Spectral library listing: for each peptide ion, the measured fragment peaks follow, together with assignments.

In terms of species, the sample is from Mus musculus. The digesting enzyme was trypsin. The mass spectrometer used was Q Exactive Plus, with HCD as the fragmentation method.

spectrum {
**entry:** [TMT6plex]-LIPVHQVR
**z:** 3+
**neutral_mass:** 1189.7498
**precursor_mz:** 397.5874
110.07/0.703 (immonium H)
112.09/0.025 (immonium R-NH3)
115.09/0.011
116.07/0.029
120.08/0.020
155.09/0.056
158.09/0.085 (y1-NH3)
166.06/0.012
169.13/0.056 (internal PV-CO)
173.15/0.012
175.12/0.237 (y1)
176.16/0.014
182.13/0.021
183.11/0.031
197.13/0.011 (internal PV)
200.14/0.030 (internal QV-CO)
210.12/0.021
214.67/0.037
222.17/0.015
228.13/0.023 (internal QV)
230.17/0.219 (whole tag)
237.13/0.024 (internal VH)
238.64/0.016
245.18/0.100
248.11/0.016
248.18/0.079
249.10/0.042
252.64/0.061
257.16/0.017 (y2-NH3)
263.19/0.073
266.12/0.114 (internal HQ)
270.15/0.232 (y4^2)
274.19/0.100 (y2)
277.20/0.012
289.21/0.021
307.20/0.011
315.26/0.166 (a1)
325.19/0.012
330.15/0.016
342.25/0.020
342.27/0.017
343.25/0.620 (b1)
347.18/0.035
360.28/0.016
365.19/0.048 (internal VHQ)
367.21/0.049
368.19/0.022
376.27/0.014
384.23/0.046 (y3-H2O)
385.22/0.045 (y3-NH3)
402.24/0.292 (y3)
428.34/0.100 (a2)
455.33/0.040
456.34/1.000 (b2)
504.27/0.022
509.40/0.018
522.28/0.056 (y4-NH3)
539.30/0.428 (y4)
553.39/0.047 (b3)
624.46/0.054 (a4)
638.37/0.075 (y5)
648.35/0.015
652.46/0.111 (b4)
735.42/0.056 (y6)
}
P(correct): 99%

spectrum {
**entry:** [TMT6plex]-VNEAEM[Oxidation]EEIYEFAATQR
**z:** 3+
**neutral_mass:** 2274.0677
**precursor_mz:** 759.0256
102.05/0.248 (immonium E)
110.07/0.054
120.08/0.154 (immonium F)
136.08/0.657 (immonium Y)
158.09/0.079 (y1-NH3)
175.12/0.414 (y1)
195.08/0.120
213.09/0.164
215.14/0.062
219.11/0.064 (internal FA)
230.11/0.081 (internal TQ)
230.17/0.295 (whole tag)
241.08/0.125 (internal EE-H2O)
249.16/0.105 (internal IY-CO)
259.07/0.293 (internal EM[Oxidation]-H2O)
259.09/0.211 (internal EE)
265.12/0.172 (internal YE-CO)
277.08/0.571 (internal EM[Oxidation])
277.15/0.056 (internal IY)
286.15/0.139 (y2-NH3)
293.11/0.291 (internal YE)
301.24/0.081 (a1)
303.18/0.120 (y2)
322.18/0.082
324.12/0.055
329.24/0.158 (b1)
358.23/0.056
376.27/0.114
386.70/0.065
387.20/0.097 (y3-NH3)
388.12/0.108 (internal EM[Oxidation]E-H2O)
404.22/0.243 (y3)
406.13/0.169 (internal EM[Oxidation]E)
443.28/0.153 (b2)
460.22/0.190
475.26/0.325 (y4)
492.74/0.114
505.32/0.056
524.74/0.145
543.27/0.056
544.33/0.105 (a3)
546.30/0.376 (y5)
548.26/0.054
557.26/0.144
572.32/0.503 (b3)
589.26/0.064
615.36/0.078 (a4)
643.36/0.643 (b4)
693.36/0.535 (y6)
744.40/0.116 (a5)
745.41/0.148
772.40/1.000 (b5)
804.40/0.069 (y7-H2O)
822.41/0.374 (y7)
855.44/0.098 (b6-CH4SO)
919.43/0.198 (b6)
984.48/0.088 (b7-CH4SO)
985.47/0.594 (y8)
1048.48/0.114 (b7)
1098.55/0.151 (y9)
1113.52/0.147 (b8-CH4SO)
1177.52/0.255 (b8)
1227.60/0.055 (y10)
1290.60/0.055 (b9)
}
P(correct): 99%

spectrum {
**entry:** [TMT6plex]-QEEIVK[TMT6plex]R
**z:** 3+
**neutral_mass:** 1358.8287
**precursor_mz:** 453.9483
102.06/0.066 (immonium E)
110.07/0.045
112.09/0.032 (immonium R-NH3)
158.09/0.058 (y1-NH3)
171.08/0.032
175.12/0.372 (y1)
176.16/0.058
186.15/0.033
188.16/0.067
229.17/0.034
230.17/0.815 (whole tag)
247.20/0.055
248.18/0.074
262.21/0.032
266.69/0.032 (y2^2)
278.22/0.031
310.21/0.091
313.24/0.033
330.23/0.037 (a1)
331.22/0.099
334.18/0.067
358.23/0.135 (b1)
359.21/0.046
372.77/0.160 (y4^2)
376.27/0.157
385.54/0.077
386.26/0.044
398.21/0.035
399.57/0.037
403.90/0.067
409.22/0.095
432.25/0.037
432.58/1.000
437.29/0.115 (y5^2)
448.91/0.040
459.27/0.050 (a2)
469.27/0.131
469.74/0.248
472.34/0.045
487.27/0.178 (b2)
501.81/0.046 (y6^2)
515.35/0.079 (y2-NH3)
533.79/0.038
565.84/0.060
569.31/0.113
569.81/0.244
579.36/0.041
588.32/0.047 (a3)
592.84/0.064
593.37/0.081 (b6^2)
593.86/0.051
594.35/0.042
601.36/0.146
601.86/0.326
614.42/0.061 (y3-NH3)
616.31/0.291 (b3)
637.38/0.041
637.88/0.042
729.39/0.115 (b4)
981.47/0.043
983.48/0.030
985.50/0.045
1045.58/0.043
1049.60/0.040
}
P(correct): 99%

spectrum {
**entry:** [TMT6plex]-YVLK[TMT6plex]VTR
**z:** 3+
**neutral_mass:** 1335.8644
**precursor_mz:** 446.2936
108.04/0.011
109.08/0.164
110.07/0.023
112.09/0.025 (immonium R-NH3)
113.11/0.040
115.12/0.024
116.07/0.024
136.08/0.051 (immonium Y)
158.09/0.036 (y1-NH3)
173.15/0.018
175.12/0.186 (y1)
176.16/0.026
186.15/0.019
188.16/0.035
201.10/0.028
217.05/0.021
230.17/0.515 (whole tag)
247.20/0.018
248.18/0.287
259.14/0.029 (y2-NH3)
290.18/0.094
298.22/0.057
300.20/0.073
322.03/0.025
322.15/0.041
325.21/0.182
326.21/1.000
334.68/0.055
351.17/0.062
357.18/0.021
358.20/0.040 (y3-NH3)
361.04/0.031
365.24/0.022 (a1)
375.23/0.012 (y3)
382.77/0.021
391.22/0.022
393.23/0.037 (b1)
413.07/0.044
413.29/0.022
423.29/0.019 (y5^2)
428.08/0.020
429.07/0.035
431.62/0.043
464.31/0.022 (a2)
467.83/0.032
472.83/0.031 (y6^2)
481.82/0.209 (b4^2)
492.30/0.071 (b2)
517.36/0.034
531.36/0.080 (b5^2)
554.35/0.062
581.64/0.028
582.87/0.011
583.37/0.018
589.87/0.084
590.37/0.146
591.38/0.171
605.38/0.031 (b3)
622.41/0.027
1020.62/0.019
1022.61/0.033
1024.62/0.022
1026.63/0.050
}
P(correct): 99%

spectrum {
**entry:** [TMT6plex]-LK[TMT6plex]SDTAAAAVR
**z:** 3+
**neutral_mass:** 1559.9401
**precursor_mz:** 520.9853
112.09/0.054 (immonium R-NH3)
115.09/0.048 (internal AA-CO)
116.07/0.064
136.08/0.118
142.10/0.071
143.08/0.036 (internal AA)
143.12/0.076 (internal AV-CO)
157.13/0.058
158.09/0.209 (y1-NH3)
171.11/0.040 (internal AV)
175.12/1.000 (y1)
176.16/0.066
188.16/0.099
230.17/0.723 (whole tag)
248.18/0.054
257.16/0.131 (y2-NH3)
274.19/0.046 (y2)
315.26/0.098 (a1)
328.20/0.040 (y3-NH3)
336.76/0.077
343.25/0.107 (b1)
350.76/0.111 (b2^2)
376.27/0.051
380.28/0.040
402.79/0.040
415.80/0.041
416.26/0.066 (y4)
451.79/0.688 (b4^2)
480.30/0.040
487.30/0.069 (y5)
488.31/0.039
500.31/0.039
502.31/0.135 (b5^2)
506.31/0.039
506.65/0.057
514.98/0.089 (prec-H2O^3)
523.83/0.109
528.83/0.039 (b6-H2O^2)
537.83/0.441 (b6^2)
544.39/0.041
558.33/0.090 (y6)
559.35/0.077
560.28/0.110
573.35/0.645 (b7^2)
595.37/0.055
608.87/0.563 (b8^2)
609.86/0.154
610.35/0.083
644.39/0.282 (b9^2)
659.38/0.400 (y7)
666.39/0.101
693.90/0.062
694.41/0.077
701.91/0.214
702.41/0.558
702.91/0.728
745.44/0.087
774.41/0.039 (y8)
861.44/0.094 (y9)
1230.68/0.043
1244.69/0.060
1246.68/0.097
1248.69/0.126
1250.71/0.074
}
P(correct): 99%

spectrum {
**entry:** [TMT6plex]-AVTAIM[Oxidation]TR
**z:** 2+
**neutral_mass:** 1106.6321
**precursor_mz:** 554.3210
110.07/0.022
112.09/0.017 (immonium R-NH3)
115.09/0.013
116.07/0.010
144.08/0.013
158.09/0.047 (y1-NH3)
175.12/0.151 (y1)
176.16/0.012
185.09/0.012
186.15/0.012
188.16/0.022
230.17/0.170 (whole tag)
240.14/0.011
241.13/0.010
245.18/0.043
248.18/0.030
248.64/0.012
259.14/0.090 (y2-NH3)
260.15/0.021
273.21/0.062 (a1)
276.17/0.050 (y2)
284.13/0.027
301.21/0.118 (b1)
302.14/0.022
324.17/0.014
342.18/0.033
349.16/0.013
359.20/0.012 (y3-CH4SO)
372.28/0.029 (a2)
391.31/0.028
392.31/0.070
400.27/0.073 (b2)
429.24/0.015
461.25/0.013
483.31/0.013 (b3-H2O)
494.29/0.036
500.31/0.035
501.32/0.065 (b3)
513.32/0.024
522.32/1.000 (prec-CH4SO^2)
528.33/0.014
543.32/0.015 (y5-CH4SO)
544.36/0.015 (a4)
546.81/0.031
572.36/0.184 (b4)
644.37/0.030 (y6-CH4SO)
657.45/0.095 (a5)
685.44/0.085 (b5)
743.44/0.036 (y7-CH4SO)
768.48/0.032 (b6-CH4SO)
814.47/0.035 (b6-H2O)
885.51/0.051
886.51/0.083
888.52/0.091
950.51/0.016
952.51/0.012
}
P(correct): 99%